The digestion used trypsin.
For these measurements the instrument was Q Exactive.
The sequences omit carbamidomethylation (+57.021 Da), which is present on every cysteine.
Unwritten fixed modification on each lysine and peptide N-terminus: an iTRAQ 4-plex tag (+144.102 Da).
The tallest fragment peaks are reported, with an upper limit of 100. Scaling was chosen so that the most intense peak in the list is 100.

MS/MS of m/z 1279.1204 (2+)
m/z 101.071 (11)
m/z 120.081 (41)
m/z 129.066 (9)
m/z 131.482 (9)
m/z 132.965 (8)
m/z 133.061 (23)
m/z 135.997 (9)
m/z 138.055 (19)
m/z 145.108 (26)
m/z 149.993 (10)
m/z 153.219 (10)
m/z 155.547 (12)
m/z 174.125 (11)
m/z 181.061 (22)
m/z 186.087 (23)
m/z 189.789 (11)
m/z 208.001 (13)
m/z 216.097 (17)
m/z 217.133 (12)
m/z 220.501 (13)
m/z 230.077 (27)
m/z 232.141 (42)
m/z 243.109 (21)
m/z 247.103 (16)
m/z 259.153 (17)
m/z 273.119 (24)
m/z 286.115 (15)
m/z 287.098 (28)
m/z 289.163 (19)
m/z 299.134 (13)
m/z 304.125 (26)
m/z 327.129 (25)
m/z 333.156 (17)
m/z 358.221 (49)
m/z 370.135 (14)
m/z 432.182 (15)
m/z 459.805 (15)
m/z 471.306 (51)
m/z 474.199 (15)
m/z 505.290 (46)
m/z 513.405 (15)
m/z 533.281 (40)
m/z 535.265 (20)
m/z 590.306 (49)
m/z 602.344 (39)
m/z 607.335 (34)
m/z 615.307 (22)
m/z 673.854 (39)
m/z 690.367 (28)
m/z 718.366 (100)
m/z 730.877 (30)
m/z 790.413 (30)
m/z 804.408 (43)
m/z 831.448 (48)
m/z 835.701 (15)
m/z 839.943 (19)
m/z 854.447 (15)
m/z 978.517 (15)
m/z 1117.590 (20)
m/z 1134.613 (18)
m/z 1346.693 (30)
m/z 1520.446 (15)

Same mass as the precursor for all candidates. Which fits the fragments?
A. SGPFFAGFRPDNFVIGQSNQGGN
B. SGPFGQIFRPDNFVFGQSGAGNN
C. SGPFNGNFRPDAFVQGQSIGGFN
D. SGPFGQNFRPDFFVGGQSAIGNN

B (SGPFGQIFRPDNFVFGQSGAGNN).

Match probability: 99%
What each peak is:
718.366: b(6)
358.221: a(3)
590.306: b(5)
831.448: b(7)
505.290: a(4)
804.408: b(13)^2+
232.141: b(1)
120.081: Imm-F
533.281: b(4)
673.854: b(11)^2+
1346.693: b(11)
730.877: b(12)^2+
287.098: y(3)-NH3
690.367: a(6)
230.077: y(2)-NH3
145.108: whole tag
304.125: y(3)
327.129: internal PDN
273.119: internal GQS
133.061: y(1)
186.087: internal GQ
243.109: internal AGN
1117.590: b(9)-NH3
289.163: b(2)
1134.613: b(9)
216.097: internal QS
333.156: internal FGQ
247.103: y(2)
432.182: y(5)
286.115: y(3)-H2O
474.199: internal PDNF
978.517: b(8)
101.071: Imm-Q
129.066: internal GA